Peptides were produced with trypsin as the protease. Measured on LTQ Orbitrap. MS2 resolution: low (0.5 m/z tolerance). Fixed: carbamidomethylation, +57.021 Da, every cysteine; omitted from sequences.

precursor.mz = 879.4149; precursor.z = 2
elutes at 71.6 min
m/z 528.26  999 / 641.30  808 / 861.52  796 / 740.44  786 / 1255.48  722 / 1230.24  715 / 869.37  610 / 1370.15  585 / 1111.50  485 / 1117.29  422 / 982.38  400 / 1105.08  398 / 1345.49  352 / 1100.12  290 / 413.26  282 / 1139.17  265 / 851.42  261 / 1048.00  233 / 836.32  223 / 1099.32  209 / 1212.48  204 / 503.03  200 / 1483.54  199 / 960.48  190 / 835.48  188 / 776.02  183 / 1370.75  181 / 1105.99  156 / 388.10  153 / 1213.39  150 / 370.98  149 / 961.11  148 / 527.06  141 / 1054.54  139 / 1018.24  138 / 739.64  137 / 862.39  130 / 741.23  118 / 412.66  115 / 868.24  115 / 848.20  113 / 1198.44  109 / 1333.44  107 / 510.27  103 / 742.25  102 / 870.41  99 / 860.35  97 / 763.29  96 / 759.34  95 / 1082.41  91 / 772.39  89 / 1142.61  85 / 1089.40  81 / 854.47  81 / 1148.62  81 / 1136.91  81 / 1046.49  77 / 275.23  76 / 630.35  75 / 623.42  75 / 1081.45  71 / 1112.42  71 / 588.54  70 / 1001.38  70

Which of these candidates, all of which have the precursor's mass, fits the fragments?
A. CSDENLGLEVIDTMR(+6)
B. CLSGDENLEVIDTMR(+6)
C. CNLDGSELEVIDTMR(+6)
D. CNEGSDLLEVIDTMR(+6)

Pick C, CNLDGSELEVIDTMR(+6). How many b and y ions match? 11 for A, 11 for B, 20 for C and 14 for D.

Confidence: confident, 99%
Assigned peaks: 275.23 (b2); 370.98 (b3-NH3); 388.10 (b3); 413.26 (y3); 503.03 (b4); 528.26 (y4); 623.42 (y5-H2O); 630.35 (b6-NH3); 641.30 (y5); 740.44 (y6); 776.02 (b7); 851.42 (y7-H2O); 869.37 (y7); 982.38 (y8); 1001.38 (b9-NH3); 1018.24 (b9); 1089.40 (a10); 1099.32 (b10-H2O); 1111.50 (y9); 1112.42 (y9 M+1); 1117.29 (b10); 1198.44 (y10); 1212.48 (b11-H2O); 1213.39 (b11-H2O M+1); 1230.24 (b11); 1255.48 (y11); 1345.49 (b12); 1370.75 (y12); 1483.54 (y13)